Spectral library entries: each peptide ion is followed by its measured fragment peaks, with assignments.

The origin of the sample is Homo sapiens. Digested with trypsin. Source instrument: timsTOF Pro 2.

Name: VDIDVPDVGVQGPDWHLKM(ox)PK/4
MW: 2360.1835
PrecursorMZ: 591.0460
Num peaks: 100
254.114 7
279.133 7
328.196 8
369.186 7
391.194 8 y3
415.218 8 a4
424.224 8
429.194 19
443.219 20 b4
446.240 8
452.773 6
473.238 6
485.256 6
487.210 6
495.593 8
496.247 6
500.233 8
514.285 9 a5
517.647 6
540.273 11
541.644 6
542.281 18 b5
552.789 6
564.670 6
568.307 9
575.794 6 y9-NH3++
580.811 14 y10-CH4SO++
582.308 8
584.795 12
598.263 8
601.635 6
607.650 8
609.295 7
612.824 28 y10++
613.311 56
623.407 7
632.378 7 y5
635.890 8
644.839 10
646.283 10
648.359 8
659.315 7
659.823 16
662.293 9
667.837 9 y11-H2O++
669.837 15
678.375 6
693.298 6
694.376 10
695.884 6
697.648 8
706.327 29
722.882 11
726.336 6
734.317 6
738.224 9
746.395 10
751.056 9
753.306 9
755.886 9
764.393 6
765.372 10
769.431 20 y6
772.982 12
777.401 8 internal PDWHLK
804.447 11
805.936 5
809.420 6
879.465 8
887.422 12
892.393 10
910.971 7
929.485 7
937.482 6
944.531 11
945.451 6
949.508 17
952.480 7
955.513 7 y7
963.445 5
1027.499 6
1050.578 11
1077.407 10
1085.548 18
1094.429 6
1167.706 5
1168.599 9
1171.614 8
1269.639 6
1335.654 63 y11-NH3
1352.683 40 y11
1381.838 11
1451.723 9 y12
1508.752 100 y13
1570.732 17
1582.760 12
1641.928 22
1769.858 19
1819.931 32 y16
1832.947 9
Posterior probability: 0.95

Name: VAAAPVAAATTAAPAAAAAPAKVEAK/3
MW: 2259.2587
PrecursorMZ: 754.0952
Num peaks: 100
196.821 4
242.147 4 b3
244.133 4
267.020 3
268.162 4
285.176 9
311.169 12 internal AAAP
339.222 4
382.236 9
384.209 4
388.237 5
396.263 5
398.207 3
410.236 12 b5
422.241 4
436.243 3
479.238 6
481.280 9
483.270 5
485.294 6
488.245 7
511.288 7 internal PVAAAT
525.321 5
533.296 4
540.287 9
558.294 4
580.818 4
595.332 9
599.859 9
602.740 4
621.340 3
623.359 7
626.364 7
631.326 4
633.363 10 y14++
637.312 5
640.376 4
647.341 6
649.354 4
649.915 6
650.363 25
653.362 7
665.356 16
680.388 4
683.369 17
709.355 5
714.883 4
720.331 5
724.403 8
737.411 9
742.446 43 y7
742.592 4
750.428 4
769.118 3
770.430 4
782.428 5
796.435 3 y18-H2O++
801.451 4
805.444 8 y18++
813.474 6 y8
814.502 6
815.484 6
825.447 11
835.441 7
841.468 4
848.495 6
865.974 4
868.518 5
884.560 12
887.525 3
922.495 10
932.474 4
955.543 24 y10
955.658 4
967.044 3
974.544 14 y22++
995.571 3
1011.067 5
1026.588 17 y11
1046.081 7
1048.574 15 b13-H2O
1170.943 4
1187.446 7
1194.679 100 y13
1199.716 32
1207.645 5
1265.713 11 y14
1437.836 19
1438.801 6
1451.777 10
1487.785 6
1538.862 20 y17
1602.895 6
1680.925 13 y19
1705.935 13
1751.963 47 y20
1851.050 8 y21
1929.051 8
1949.093 69
1953.083 19
Posterior probability: 0.99

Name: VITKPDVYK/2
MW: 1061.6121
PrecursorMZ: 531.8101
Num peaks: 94
213.093 5
213.167 3
230.169 1
247.147 2
268.224 2
271.183 2
284.169 3
294.178 2
310.174 3 y2
312.095 1
312.154 20 internal PDV
314.139 3
331.160 2
341.143 2
350.224 1
376.713 3
395.220 2
408.231 2
409.249 6 y3
411.252 2
423.267 2
424.217 3
426.237 4
440.245 2 internal KPDV
442.230 3
442.300 2 b4
447.259 3
448.222 1
450.235 2 b8-NH3++
466.245 1
468.244 3
473.774 2
475.248 4
493.225 3
495.292 3
497.353 2
505.292 2
513.279 4
522.801 3 precursor-H2O++
524.307 6
539.300 2
539.355 2 b5
541.292 5
542.623 2
570.336 2
572.266 2
585.284 2
588.299 2
603.312 8 y5-H2O
618.535 1
620.336 2
621.147 2
621.321 100 y5
628.403 2
628.724 2
631.295 4
642.316 2
654.376 11 b6
659.368 2
663.357 2
676.364 2
682.382 2
686.346 4
687.340 2
693.319 2
704.358 6
707.445 2
717.424 2
724.391 3
726.463 9
731.402 8 y6-H2O
735.459 5
749.411 42 y6
750.528 1
753.440 14 b7
757.475 2
772.417 2
778.345 2
783.396 4
807.439 2
817.447 1
832.457 2 y7-H2O
833.455 8
850.460 78 y7
860.450 2
888.514 3
917.508 2
917.666 2
930.479 3
935.521 2
945.525 5 y8-H2O
963.533 33 y8
973.537 2
1003.459 2
Posterior probability: 0.99